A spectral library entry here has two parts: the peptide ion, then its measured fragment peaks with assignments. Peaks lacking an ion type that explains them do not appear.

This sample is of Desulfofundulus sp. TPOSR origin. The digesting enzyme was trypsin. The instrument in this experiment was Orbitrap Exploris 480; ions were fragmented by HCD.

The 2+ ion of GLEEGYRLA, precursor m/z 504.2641
102.056;18 immonium E
136.077;15 immonium Y
143.119;100 a2
171.114;41 b2
203.138;4 y2
215.140;4 internal-LE-CO
231.098;4 internal-EE-CO
241.084;10 internal-EE-H2O
243.136;3 internal-LE
259.095;5 internal-EE
290.167;6 y5^2
300.158;8 b3
359.242;13 y3
495.261;4 precursor-H2O^2
506.234;3 internal-EGYR
522.307;10 y4
579.329;73 y5
690.361;9 y6-H2O
708.370;64 y6
819.406;15 y7-H2O
837.414;67 y7
ID confidence: 0.99

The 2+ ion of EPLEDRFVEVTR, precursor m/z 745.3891
120.081;3 immonium F
158.093;3 y1-NH3
175.120;24 y1
199.109;3 a2
209.094;3 b2-H2O
227.104;3 b2
243.135;5 internal-LE
259.142;7 y2-NH3
276.169;4 y2
358.163;3 internal-LED
375.237;14 y3
453.764;22 y7^2
504.283;5 y4
511.279;17 y8^2
603.346;4 y5
632.343;4 y10^2
672.355;6 y11-NH3^2
680.868;99 y11^2
736.384;92 precursor-H2O^2
736.885;100 precursor-NH3^2
750.423;8 y6
889.491;3 y7-NH3
986.511;3 b8
1004.523;5 y8-NH3
1097.544;5 b9-H2O
1115.541;10 b9
1133.566;4 y9-NH3
1196.601;3 b10-H2O
1197.599;3 b10-NH3
1315.649;6 b11
ID confidence: 0.99

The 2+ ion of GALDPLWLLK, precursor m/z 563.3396
101.071;27 a2
129.067;20 b2
129.103;18 y1-H2O
147.114;15 y1
211.145;13 internal-PL
229.119;23 internal-LD
242.151;12 b3
357.177;11 b4
373.282;16 y3
385.254;31 y6^2
397.226;24 internal-PLW
559.364;26 y4
769.498;100 y6
884.529;44 y7
ID confidence: 0.99